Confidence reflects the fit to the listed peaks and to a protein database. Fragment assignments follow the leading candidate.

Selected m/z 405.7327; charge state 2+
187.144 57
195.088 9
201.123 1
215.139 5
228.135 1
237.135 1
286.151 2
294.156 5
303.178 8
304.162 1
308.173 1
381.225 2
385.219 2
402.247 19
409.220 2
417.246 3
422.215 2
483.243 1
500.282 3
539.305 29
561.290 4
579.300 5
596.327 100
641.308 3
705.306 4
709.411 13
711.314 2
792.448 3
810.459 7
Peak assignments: 303.178 y2 +QR, 402.247 y3 +V, 539.305 y4 +H, 596.327 y5 +G, 709.411 y6 +L, 215.139 b2 +TL, 409.220 b4 +GH, 286.151 y2-NH3, 385.219 y3-NH3, 579.300 y5-NH3, 187.144 a2, 381.225 a4, 810.459 precursor, 195.088 GH internal, 228.135 VQ internal, 237.135 HV internal, 294.156 GHV internal, 308.173 LGH internal, 422.215 GHVQ internal
Call: TLGHVQR (confidence 99%)
Modified residues: none | Chemical formula: C34H59N13O10 | Calculated mass: 809.4508 Da | Explained intensity: 92% | Backbone bonds with an ion: 5 of 6 | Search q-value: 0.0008 | Protein match: ATP-dependent 6-phosphofructokinase subunit beta (PFK2, P16862) | Location: 478-484 | Organism: Saccharomyces cerevisiae | Precursor neutral mass: 809.451 Da | Termini: one end was not made by the enzyme | Residues the ladder does not order: Q6-R7

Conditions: The sample comes from Saccharomyces cerevisiae. Sample details: material: affinity pull-down eluate. Peptides were generated by digestion with trypsin. The spectra were recorded on Orbitrap Fusion Lumos. Note that fragments of known charge are reported as if singly charged.